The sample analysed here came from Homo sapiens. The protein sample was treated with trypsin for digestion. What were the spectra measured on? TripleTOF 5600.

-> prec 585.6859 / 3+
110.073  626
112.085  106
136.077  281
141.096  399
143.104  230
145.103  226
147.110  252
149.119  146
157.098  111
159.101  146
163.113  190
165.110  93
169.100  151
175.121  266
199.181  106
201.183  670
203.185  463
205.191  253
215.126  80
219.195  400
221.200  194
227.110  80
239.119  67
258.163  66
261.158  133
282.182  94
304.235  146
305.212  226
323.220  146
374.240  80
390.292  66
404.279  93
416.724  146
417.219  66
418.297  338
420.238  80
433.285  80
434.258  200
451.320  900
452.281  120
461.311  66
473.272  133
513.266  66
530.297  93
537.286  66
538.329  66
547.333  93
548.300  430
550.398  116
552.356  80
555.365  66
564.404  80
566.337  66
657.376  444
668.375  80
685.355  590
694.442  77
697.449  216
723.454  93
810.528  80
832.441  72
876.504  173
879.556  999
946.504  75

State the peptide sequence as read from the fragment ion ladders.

Precursor m/z = 585.6859, charge = 3+, neutral mass = 1754.036 Da.

y series, reading in from the C-terminus, initial value water plus a proton (19.018):
y1 451.320: +432.302 = K(+304.21)
y3 697.449: +246.129 = a gap, perhaps F + V
y4 810.528: +113.079 = L/I
Beyond the last y ion, up to the whole peptide (MH+): 944.52 = an open gap

b ladder (N-terminus first), start = proton (1.007):
b1 434.258: +433.251 = E with the terminal +304.21
b2 548.300: +114.042 = N
b3 685.355: +137.055 = H
b4 832.441: +147.086 = F

From b 832.441, y 810.528 and the neutral mass: 113.08 = L/I

Sequence with mass gaps: (itraq8)-ENHFLL[246.129]K(itraq8). Each L may be isoleucine.

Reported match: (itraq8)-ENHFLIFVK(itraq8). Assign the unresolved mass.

The gap of 246.129 is FV, calculated 246.137.
The whole peptide comes to 1754.034 Da, against 1754.036 measured.

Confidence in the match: almost certain
Matched peaks:
451.320  y1+ +K(itraq8)
697.449  y3+ +FV
810.528  y4+ +I
434.258  b1+ +(itraq8)-E
548.300  b2+ +N
685.355  b3+ +H
832.441  b4+ +F
416.724  b4++
530.297  b2-H2O+
110.073  imm. H
305.212  whole tag